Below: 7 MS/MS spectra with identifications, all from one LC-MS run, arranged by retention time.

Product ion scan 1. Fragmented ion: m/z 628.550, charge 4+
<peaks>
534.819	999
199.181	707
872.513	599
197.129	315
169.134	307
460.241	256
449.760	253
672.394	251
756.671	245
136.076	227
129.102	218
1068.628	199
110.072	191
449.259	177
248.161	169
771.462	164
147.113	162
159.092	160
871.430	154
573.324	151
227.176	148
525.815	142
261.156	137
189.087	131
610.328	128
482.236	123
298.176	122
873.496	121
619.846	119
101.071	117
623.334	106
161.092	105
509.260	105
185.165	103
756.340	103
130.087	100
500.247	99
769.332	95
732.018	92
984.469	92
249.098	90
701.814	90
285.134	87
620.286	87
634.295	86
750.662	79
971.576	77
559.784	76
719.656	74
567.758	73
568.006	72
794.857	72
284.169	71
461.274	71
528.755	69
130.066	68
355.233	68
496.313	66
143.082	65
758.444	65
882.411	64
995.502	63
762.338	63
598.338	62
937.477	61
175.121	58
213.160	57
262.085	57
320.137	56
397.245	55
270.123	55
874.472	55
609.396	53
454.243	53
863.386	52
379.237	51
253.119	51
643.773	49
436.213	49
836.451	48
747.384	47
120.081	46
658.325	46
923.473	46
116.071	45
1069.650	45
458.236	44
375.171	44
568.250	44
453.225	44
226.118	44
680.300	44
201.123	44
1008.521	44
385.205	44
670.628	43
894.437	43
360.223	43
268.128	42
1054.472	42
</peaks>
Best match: LIQFHFHWGSSDGQGSEHTVNK
Assignment confidence: 99%
Modifications: none | Share of listed intensity explained: 26%
Interpreted peaks: 147.113 = y1+, 261.156 = y2+, 360.223 = y3+, 461.274 = y4+, 598.338 = y5+, 871.430 = y8+, 436.213 = y8++, 500.247 = y9++, 528.755 = y10++, 701.814 = y14++, 794.857 = y15++, 863.386 = y16++, 670.628 = y18+++, 719.656 = y19+++, 762.338 = y20+++, 227.176 = b2+, 355.233 = b3+, 923.473 = b7+, 129.102 = y1-H2O+, 130.087 = y1-NH3+, 385.205 = b6-NH3++, 199.181 = a2+, 101.071 = immonium Q, 110.072 = immonium H, 120.081 = immonium F, 159.092 = immonium W
Apparently also in the isolation window: STPVTVVLPDTK (2+, m/z 628.86): 189.087 = b2+, 248.161 = y2+, 460.241 = y4+, 573.324 = y5+, 672.394 = y6+, 771.462 = y7+, 872.513 = y8+, 971.576 = y9+, 1068.628 = y10+

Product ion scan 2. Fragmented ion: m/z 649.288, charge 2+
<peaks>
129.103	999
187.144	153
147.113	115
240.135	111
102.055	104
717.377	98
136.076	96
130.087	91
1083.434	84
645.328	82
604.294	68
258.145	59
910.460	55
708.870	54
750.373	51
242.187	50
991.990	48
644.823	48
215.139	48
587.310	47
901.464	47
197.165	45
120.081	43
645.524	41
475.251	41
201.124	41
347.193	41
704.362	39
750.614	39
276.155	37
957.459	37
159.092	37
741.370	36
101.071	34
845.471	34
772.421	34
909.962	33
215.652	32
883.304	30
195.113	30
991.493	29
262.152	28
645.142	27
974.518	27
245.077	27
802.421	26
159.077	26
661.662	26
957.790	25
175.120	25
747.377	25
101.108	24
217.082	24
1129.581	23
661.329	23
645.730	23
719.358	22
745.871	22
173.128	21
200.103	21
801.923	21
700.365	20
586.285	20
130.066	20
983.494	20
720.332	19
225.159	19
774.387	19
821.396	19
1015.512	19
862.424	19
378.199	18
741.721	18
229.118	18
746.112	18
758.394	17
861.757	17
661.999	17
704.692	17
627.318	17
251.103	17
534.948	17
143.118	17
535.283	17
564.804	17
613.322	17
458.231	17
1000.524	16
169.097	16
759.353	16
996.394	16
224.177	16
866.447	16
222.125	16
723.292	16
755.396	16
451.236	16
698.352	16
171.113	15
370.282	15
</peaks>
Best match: TISLC[+57.0215]C[+57.0215]WDSR
Assignment confidence: 90%
Modifications: carbamidomethylation on C5 and carbamidomethylation on C6 | Share of listed intensity explained: 10% | Source protein: Cleavage stimulation factor subunit 1 (Cstf1, Q99LC2) | Location: 375-384
Interpreted peaks: 175.120 = y1+, 262.152 = y2+, 723.292 = y5+, 883.304 = y6+, 996.394 = y7+, 1083.434 = y8+, 215.139 = b2+, 187.144 = a2+, 159.092 = immonium W

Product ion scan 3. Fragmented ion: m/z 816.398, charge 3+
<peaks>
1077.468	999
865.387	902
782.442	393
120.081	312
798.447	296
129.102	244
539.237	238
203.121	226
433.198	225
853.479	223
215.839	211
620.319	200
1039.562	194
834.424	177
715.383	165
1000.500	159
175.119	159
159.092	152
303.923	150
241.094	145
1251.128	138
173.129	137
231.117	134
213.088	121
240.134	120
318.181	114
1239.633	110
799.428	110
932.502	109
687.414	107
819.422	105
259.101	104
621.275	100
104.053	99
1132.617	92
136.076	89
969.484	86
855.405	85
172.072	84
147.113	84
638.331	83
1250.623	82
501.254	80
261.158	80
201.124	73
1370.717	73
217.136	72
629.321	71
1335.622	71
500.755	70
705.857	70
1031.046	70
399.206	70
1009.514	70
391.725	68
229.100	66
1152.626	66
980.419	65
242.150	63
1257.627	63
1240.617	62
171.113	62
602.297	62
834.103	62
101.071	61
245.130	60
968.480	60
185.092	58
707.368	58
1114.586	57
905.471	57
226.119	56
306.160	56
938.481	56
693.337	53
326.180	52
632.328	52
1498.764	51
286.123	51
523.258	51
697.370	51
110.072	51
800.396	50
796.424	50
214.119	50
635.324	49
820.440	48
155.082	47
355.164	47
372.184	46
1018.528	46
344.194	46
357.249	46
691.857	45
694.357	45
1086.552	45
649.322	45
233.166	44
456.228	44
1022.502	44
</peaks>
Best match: MVDQKLPGMIGSLPDPFGEEMR
Assignment confidence: 99%
Modifications: none | Share of listed intensity explained: 48% | Source protein: Acid ceramidase (Asah1, Q9WV54) | Location: 95-116
Interpreted peaks: 175.119 = y1+, 306.160 = y2+, 865.387 = y7+, 433.198 = y7++, 980.419 = y8+, 1077.468 = y9+, 539.237 = y9++, 231.117 = b2+, 602.297 = b5+, 715.383 = b6+, 1000.500 = b9+, 500.755 = b9++, 1257.627 = b12+, 629.321 = b12++, 1370.717 = b13+, 697.370 = b6-H2O+, 1239.633 = b12-H2O+, 1240.617 = b12-NH3+, 620.319 = b12-H2O++, 203.121 = a2+, 155.082 = int. PG, 171.113 = int. IG, 173.129 = int. SL-CO, 185.092 = int. PD-CO, 201.124 = int. SL, 213.088 = int. PD, 217.136 = int. MI-CO, 245.130 = int. MI, 286.123 = int. PGM, 399.206 = int. LPGM, 456.228 = int. PGMIG, 101.071 = immonium Q, 104.053 = immonium M, 120.081 = immonium F, 501.254 = b9++ isotope

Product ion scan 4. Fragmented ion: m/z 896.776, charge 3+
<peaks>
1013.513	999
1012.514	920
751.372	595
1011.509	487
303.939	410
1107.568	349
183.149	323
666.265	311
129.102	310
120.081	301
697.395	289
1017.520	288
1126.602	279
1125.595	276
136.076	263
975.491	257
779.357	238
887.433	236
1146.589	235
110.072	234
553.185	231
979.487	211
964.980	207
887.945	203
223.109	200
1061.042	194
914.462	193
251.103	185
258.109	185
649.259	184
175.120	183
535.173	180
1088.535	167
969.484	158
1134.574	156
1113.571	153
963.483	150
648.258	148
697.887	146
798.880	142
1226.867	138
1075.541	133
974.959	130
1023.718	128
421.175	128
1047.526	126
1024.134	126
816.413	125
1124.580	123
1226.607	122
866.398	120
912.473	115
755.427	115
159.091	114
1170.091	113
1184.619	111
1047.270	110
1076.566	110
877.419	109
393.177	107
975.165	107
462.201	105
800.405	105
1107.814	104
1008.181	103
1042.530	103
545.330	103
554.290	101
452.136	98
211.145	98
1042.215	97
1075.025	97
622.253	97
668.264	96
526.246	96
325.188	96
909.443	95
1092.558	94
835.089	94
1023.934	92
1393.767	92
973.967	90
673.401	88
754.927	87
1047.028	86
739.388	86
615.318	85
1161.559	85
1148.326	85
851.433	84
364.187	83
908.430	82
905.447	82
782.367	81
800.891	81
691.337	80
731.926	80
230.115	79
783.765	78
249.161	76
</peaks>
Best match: ADAYFSPIHSQLEHLLDPSSFTGR
Assignment confidence: 99%
Modifications: none | Share of listed intensity explained: 23% | Source protein: Adenylosuccinate lyase (Adsl, P54822) | Location: 429-452
Interpreted peaks: 175.120 = y1+, 751.372 = y7+, 866.398 = y8+, 979.487 = y9+, 1092.558 = y10+, 615.318 = y11++, 800.405 = y14++, 912.473 = y16++, 1017.520 = y18++, 1061.042 = y19++, 1134.574 = y20++, 258.109 = b3+, 421.175 = b4+, 798.880 = b14++, 969.484 = b17++, 1075.541 = y10-NH3+, 230.115 = a3+, 393.177 = a4+, 110.072 = immonium H, 120.081 = immonium F, 136.076 = immonium Y

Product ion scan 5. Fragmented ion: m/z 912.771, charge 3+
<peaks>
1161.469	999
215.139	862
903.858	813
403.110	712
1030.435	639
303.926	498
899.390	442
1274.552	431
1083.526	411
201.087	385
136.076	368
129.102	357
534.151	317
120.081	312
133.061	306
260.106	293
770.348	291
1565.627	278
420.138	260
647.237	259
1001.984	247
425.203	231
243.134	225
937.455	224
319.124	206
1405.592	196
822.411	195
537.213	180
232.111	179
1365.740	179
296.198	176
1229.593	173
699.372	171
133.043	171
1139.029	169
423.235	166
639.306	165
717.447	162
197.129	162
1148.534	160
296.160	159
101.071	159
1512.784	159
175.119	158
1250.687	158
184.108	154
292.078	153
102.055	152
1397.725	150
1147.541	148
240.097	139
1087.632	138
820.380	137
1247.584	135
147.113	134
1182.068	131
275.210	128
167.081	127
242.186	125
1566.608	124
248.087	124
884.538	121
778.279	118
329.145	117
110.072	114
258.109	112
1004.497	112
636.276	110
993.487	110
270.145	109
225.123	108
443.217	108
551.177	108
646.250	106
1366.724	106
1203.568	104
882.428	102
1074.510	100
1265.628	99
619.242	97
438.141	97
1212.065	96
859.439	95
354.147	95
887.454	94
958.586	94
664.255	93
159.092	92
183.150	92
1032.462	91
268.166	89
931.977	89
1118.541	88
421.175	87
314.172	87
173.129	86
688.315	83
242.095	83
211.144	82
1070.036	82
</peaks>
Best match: ELAEQYETEMFDYEQLSELLKK
Assignment confidence: 99%
Modifications: none | Share of listed intensity explained: 32% | Source protein: Dedicator of cytokinesis protein 1 (Dock1, Q8BUR4) | Location: 1299-1320
Interpreted peaks: 147.113 = y1+, 275.210 = y2+, 717.447 = y6+, 958.586 = y8+, 1087.632 = y9+, 1250.687 = y10+, 1365.740 = y11+, 1512.784 = y12+, 822.411 = y13++, 937.455 = y15++, 1001.984 = y16++, 1083.526 = y17++, 1147.541 = y18++, 1212.065 = y19++, 1247.584 = y20++, 243.134 = b2+, 314.172 = b3+, 443.217 = b4+, 129.102 = y1-H2O+, 993.487 = y16-NH3++, 1074.510 = y17-H2O++, 1139.029 = y18-NH3++, 1203.568 = y19-NH3++, 225.123 = b2-H2O+, 296.160 = b3-H2O+, 425.203 = b4-H2O+, 102.055 = a1+, 215.139 = a2+, 329.145 = int. AEQ, 101.071 = immonium Q, 120.081 = immonium F, 136.076 = immonium Y
Apparently also in the isolation window: QMC[+57.0215]MIMMEMTDFTR (2+, m/z 912.87): 175.119 = y1+, 260.106 = b2+, 420.138 = b3+, 423.235 = y3+, 551.177 = b4+, 639.306 = y5+, 664.255 = b5+, 770.348 = y6+, 899.390 = y7+, 1030.435 = y8+, 1161.469 = y9+, 1274.552 = y10+, 1405.592 = y11+, 1565.627 = y12+

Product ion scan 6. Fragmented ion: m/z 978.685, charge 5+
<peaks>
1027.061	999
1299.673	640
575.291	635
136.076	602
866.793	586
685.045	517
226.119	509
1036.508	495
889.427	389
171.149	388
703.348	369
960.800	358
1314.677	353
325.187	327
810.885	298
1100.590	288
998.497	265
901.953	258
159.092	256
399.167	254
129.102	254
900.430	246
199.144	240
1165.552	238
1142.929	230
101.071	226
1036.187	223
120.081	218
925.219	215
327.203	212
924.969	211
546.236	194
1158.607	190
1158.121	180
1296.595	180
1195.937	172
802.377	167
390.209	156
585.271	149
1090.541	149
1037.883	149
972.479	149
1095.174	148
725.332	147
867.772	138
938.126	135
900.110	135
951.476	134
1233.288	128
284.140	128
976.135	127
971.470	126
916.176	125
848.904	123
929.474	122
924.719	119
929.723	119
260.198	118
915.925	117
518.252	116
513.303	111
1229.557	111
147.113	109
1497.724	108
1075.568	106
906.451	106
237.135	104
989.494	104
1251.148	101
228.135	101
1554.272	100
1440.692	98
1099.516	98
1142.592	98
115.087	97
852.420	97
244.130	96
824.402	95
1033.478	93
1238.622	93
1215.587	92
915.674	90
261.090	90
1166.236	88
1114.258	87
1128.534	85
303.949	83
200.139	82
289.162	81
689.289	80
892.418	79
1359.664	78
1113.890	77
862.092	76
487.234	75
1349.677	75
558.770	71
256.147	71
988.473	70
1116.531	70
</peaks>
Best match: KKNEELGQLYQDQEVPKPEYWGGYILYPQVMEFWQGQTNR
Assignment confidence: 90%
Modifications: none | Share of listed intensity explained: 37% | Source protein: Pyridoxine-5'-phosphate oxidase (Pnpo, Q91XF0) | Location: 186-225
Interpreted peaks: 289.162 = y2+, 390.209 = y3+, 575.291 = y5+, 703.348 = y6+, 889.427 = y7+, 1036.508 = y8+, 1165.552 = y9+, 1296.595 = y10+, 810.885 = y13++, 892.418 = y14++, 129.102 = b2++, 852.420 = b14++, 901.953 = b15++, 906.451 = b23+++, 1440.692 = b24++, 960.800 = b24+++, 998.497 = b25+++, 1036.187 = b26+++, 1090.541 = b27+++, 802.377 = y13-NH3++, 1314.677 = b11-NH3+, 325.187 = int. PQV, 585.271 = int. PQVME, 101.071 = immonium Q, 120.081 = immonium F, 136.076 = immonium Y, 159.092 = immonium W
Apparently also in the isolation window: VVQC[+57.0215]SDLGLDKVPWDFPPDTTLLDLQNNKITEIK (4+, m/z 978.76): 147.113 = y1+, 199.144 = b2+, 260.198 = y2+, 327.203 = b3+, 487.234 = b4+, 689.289 = b6+, 972.479 = b9+

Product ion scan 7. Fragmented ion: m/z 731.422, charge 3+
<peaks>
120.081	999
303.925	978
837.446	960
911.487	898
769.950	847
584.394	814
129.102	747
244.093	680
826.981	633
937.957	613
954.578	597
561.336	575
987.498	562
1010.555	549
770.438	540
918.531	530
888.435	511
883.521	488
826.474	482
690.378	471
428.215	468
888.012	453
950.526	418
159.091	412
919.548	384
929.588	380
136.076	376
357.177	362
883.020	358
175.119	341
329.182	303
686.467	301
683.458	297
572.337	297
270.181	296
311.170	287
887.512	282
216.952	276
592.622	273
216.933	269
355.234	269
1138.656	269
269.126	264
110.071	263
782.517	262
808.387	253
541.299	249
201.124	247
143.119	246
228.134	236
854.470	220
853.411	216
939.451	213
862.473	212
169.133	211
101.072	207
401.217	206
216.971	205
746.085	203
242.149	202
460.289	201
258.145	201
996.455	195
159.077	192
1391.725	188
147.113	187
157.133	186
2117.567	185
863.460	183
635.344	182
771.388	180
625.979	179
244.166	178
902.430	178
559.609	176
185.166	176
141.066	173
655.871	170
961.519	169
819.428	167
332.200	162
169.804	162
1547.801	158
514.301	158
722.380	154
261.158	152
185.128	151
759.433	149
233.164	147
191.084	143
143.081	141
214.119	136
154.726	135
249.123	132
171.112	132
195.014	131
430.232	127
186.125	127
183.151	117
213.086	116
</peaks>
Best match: ADGLAILGVLMKVGPANPSLQK
Assignment confidence: 99%
Modifications: none | Share of listed intensity explained: 37% | Source protein: Carbonic anhydrase 1 (Ca1, P13634) | Location: 139-160
Interpreted peaks: 147.113 = y1+, 572.337 = y5+, 854.470 = y8+, 911.487 = y9+, 1010.555 = y10+, 1138.656 = y11+, 635.344 = y12++, 769.950 = y15++, 826.474 = y16++, 883.020 = y17++, 918.531 = y18++, 244.093 = b3+, 357.177 = b4+, 428.215 = b5+, 541.299 = b6+, 129.102 = y1-H2O+, 258.145 = y2-NH3+, 837.446 = y8-NH3+, 950.526 = b20-H2O++, 159.077 = a2+, 329.182 = a4+, 242.149 = int. GLA, 270.181 = int. LGV, 355.234 = int. GLAI, 401.217 = int. GVLM, 101.072 = immonium Q, 826.981 = y16++ isotope, 883.521 = y17++ isotope

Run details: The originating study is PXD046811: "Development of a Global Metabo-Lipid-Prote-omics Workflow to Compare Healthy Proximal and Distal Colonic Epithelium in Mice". This one is from Mus musculus. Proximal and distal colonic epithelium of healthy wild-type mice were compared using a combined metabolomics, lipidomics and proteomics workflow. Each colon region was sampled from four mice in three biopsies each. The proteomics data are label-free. The sample: genotype: wild type; health: healthy. For digestion, trypsin was used. The instrument in this experiment was Q Exactive HF-X; ions were fragmented by HCD.